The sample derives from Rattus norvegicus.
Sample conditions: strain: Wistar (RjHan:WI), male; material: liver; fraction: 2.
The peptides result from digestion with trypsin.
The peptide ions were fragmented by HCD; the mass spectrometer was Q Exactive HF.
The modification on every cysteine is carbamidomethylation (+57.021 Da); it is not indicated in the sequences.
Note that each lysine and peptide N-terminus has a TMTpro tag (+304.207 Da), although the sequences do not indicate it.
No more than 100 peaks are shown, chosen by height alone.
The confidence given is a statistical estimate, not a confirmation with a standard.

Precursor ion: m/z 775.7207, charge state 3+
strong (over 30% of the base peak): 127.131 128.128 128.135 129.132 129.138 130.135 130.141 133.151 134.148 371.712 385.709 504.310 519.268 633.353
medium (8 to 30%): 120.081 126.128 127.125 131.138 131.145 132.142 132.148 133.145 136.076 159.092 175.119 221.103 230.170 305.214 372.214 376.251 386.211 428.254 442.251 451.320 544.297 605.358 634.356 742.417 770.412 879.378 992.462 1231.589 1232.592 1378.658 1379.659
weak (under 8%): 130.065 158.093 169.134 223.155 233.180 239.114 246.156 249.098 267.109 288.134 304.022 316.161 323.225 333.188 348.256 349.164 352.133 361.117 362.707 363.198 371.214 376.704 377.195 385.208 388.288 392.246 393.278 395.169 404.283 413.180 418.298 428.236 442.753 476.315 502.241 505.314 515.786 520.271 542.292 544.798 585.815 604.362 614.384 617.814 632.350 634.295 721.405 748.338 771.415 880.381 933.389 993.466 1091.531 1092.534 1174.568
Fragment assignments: y1 +R at 175.12, y2 +A at 246.16, y3 +S at 333.19, y4 +W at 519.27, y5 +D at 634.30, y6 +N at 748.34, y7 +M at 879.38, y8 +L at 992.46, y9 +V at 1091.53, b1 +A at 376.25, b2 +Q at 504.31, b3 +E at 633.35, b4 +H at 770.41, b4^2 at 385.71, b5^2 +I at 442.25, b6^2 +F at 515.79, b7^2 +G at 544.30, b8^2 +M(+15.99) at 617.81, y1-NH3 at 158.09, y3-NH3 at 316.16, y4-NH3 at 502.24, y10-CH4SO at 1174.57, y11-CH4SO at 1231.59, y12-CH4SO at 1378.66, b4-H2O^2 at 376.70, b4-NH3^2 at 377.20, a1 at 348.26, a2 at 476.32, a3 at 605.36, a4 at 742.42, EH-CO internal at 239.11, EH-H2O internal at 249.10, EH internal at 267.11, FGM(+15.99) internal at 352.13, MND internal at 361.12, QEH internal at 395.17, immonium F at 120.08, immonium W at 159.09, intact tag at 305.21, reporter at 126.13, reporter at 127.13, reporter at 127.13, reporter at 128.13, reporter at 128.14, reporter at 129.13, reporter at 129.14, reporter at 130.14, reporter at 130.14, reporter at 131.14, reporter at 131.15, reporter at 132.14, reporter at 132.15, reporter at 133.15, reporter at 133.15, reporter at 134.15, b4^2 13C at 386.21, b5^2 13C at 442.75, b2 13C at 505.31, y4 13C at 520.27, b7^2 13C at 544.80, b3 13C at 634.36, b4 13C at 771.42, y7 13C at 880.38, y8 13C at 993.47, y9 13C at 1092.53, y11-CH4SO 13C at 1232.59, y12-CH4SO 13C at 1379.66
Likeliest peptide: AQEHIFGM(+15.99)VLMNDWSAR (prob. 0.99)
Theoretical neutral mass: 2324.1366 Da | Share of listed intensity explained: 84% | Backbone bonds with an ion: 16 of 16 | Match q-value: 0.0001 | Neutral mass: 2324.140 Da